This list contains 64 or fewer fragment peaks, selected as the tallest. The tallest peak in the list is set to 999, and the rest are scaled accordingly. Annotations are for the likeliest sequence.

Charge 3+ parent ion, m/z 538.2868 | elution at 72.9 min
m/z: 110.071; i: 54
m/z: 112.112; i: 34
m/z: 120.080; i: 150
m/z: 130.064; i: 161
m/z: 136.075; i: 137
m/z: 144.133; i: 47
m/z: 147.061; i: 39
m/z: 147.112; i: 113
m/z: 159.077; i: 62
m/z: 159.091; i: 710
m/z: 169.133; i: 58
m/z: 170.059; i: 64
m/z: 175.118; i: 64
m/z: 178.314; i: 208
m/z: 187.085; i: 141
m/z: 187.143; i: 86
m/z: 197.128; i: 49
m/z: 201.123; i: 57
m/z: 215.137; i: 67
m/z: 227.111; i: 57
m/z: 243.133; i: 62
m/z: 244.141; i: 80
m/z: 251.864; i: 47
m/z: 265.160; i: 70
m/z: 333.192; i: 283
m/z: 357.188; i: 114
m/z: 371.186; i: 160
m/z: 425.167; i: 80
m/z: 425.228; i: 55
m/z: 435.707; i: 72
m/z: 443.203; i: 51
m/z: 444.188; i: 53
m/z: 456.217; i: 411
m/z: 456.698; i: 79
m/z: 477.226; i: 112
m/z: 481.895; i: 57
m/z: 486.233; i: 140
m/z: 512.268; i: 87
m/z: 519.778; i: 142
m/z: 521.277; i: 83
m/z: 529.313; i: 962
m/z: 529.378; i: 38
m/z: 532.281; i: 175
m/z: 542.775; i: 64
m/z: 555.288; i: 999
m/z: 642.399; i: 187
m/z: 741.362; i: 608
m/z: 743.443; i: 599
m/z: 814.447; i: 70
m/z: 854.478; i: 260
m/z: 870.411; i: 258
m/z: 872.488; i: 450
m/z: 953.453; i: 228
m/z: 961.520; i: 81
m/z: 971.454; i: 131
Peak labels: 147.112 = y1+ | 159.091 = imm W | 169.133 = int. PV-CO | 187.143 = int. TL-CO | 197.128 = int. PV | 215.137 = int. TL | 227.111 = b2-NH3+ | 244.141 = b2+ | 265.160 = y4++ | 333.192 = y2+ | 371.186 = b6++ | 435.707 = b7++ | 456.217 = b4+ | 477.226 = b8-H2O++ | 486.233 = b8++ | 521.277 = y8-NH3++ | 529.313 = y4+ | 532.281 = precursor-H2O+++ | 542.775 = b9++ | 555.288 = b5+ | 642.399 = y5+ | 741.362 = b6+ | 743.443 = y6+ | 854.478 = y7-H2O+ | 870.411 = b7+ | 872.488 = y7+ | 953.453 = b8-H2O+ | 971.454 = b8+
Candidates, best first:
1) SRPDVWETLPVWK, 0.99
Formula: C76H113N19O20 | Theoretical neutral mass: 1611.8409 Da | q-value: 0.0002 | Neutral mass: 1611.839 Da | Cleavage: one end was not made by the enzyme | Residues whose order the peaks leave open: S1-R2, P3-D4, P10-V11

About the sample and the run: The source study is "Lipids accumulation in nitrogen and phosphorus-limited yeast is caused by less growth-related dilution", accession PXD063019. The study covers Yarrowia lipolytica and Rhodotorula toruloides. Conditions of this sample: strain: IFO0880; material: cells; method: label-free data-dependent acquisition, Orbitrap Fusion Lumos. enzyme=trypsin. The method of fragmentation was HCD.